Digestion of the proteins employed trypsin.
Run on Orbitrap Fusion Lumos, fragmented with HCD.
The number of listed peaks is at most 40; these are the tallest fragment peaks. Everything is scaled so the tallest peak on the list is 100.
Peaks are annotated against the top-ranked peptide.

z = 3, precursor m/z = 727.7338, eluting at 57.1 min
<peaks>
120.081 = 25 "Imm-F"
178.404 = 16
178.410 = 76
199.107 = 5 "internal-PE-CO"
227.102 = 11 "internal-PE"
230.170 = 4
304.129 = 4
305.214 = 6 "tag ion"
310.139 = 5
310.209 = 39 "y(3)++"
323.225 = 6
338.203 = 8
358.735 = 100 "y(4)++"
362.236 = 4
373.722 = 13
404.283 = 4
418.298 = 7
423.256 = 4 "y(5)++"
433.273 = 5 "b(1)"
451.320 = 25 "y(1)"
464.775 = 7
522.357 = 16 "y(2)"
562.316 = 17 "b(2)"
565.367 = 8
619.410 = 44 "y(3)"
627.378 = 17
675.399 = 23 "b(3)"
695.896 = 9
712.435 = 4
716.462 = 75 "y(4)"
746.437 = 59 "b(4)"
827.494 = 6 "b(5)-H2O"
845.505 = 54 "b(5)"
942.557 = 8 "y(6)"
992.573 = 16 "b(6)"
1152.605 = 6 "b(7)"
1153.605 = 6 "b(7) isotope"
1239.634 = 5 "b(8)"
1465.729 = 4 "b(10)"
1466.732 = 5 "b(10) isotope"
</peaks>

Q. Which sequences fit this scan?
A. {"[TMTpro]-QELAVFC[Carbamidomethyl]SPEPPAK[TMTpro]": "secure"}

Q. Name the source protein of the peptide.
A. Talin-1 (TLN1, Q9Y490), residues 2155 to 2168.

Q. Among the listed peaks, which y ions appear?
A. y1, y2, y3, y4, y5 and y6.

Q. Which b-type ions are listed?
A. b1, b2, b3, b4, b5, b6, b7, b8 and b10.